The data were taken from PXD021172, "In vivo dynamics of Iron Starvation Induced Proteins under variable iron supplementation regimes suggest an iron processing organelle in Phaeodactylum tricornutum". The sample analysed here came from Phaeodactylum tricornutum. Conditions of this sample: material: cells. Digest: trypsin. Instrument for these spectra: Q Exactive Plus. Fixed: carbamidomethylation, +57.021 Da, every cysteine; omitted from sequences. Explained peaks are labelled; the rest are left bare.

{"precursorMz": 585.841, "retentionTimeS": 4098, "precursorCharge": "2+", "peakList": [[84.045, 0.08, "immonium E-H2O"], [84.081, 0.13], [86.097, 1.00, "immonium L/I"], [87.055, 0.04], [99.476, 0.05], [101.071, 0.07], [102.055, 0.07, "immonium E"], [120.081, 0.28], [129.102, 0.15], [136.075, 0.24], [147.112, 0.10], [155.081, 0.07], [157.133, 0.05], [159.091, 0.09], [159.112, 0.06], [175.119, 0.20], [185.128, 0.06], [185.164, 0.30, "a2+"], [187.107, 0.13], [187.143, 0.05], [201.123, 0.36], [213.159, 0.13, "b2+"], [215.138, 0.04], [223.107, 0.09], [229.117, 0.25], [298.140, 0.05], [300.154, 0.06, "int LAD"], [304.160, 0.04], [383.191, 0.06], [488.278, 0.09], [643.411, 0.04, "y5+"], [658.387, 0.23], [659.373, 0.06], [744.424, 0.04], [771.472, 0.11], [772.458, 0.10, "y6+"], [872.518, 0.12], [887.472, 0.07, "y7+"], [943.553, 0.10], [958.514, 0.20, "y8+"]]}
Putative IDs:
#1 VLADELLREI (prob. 90%)
Theoretical neutral mass: 1169.6656 Da
Backbone bonds with an ion: 4 of 9
Protein: AAA+ ATPase domain-containing protein (PTTT1_LOCUS27488, A0A8J9T7K3)
Protein positions: 791-800
Species: Phaeodactylum tricornutum
Residues the ladder does not order: V1-L2, L6-I10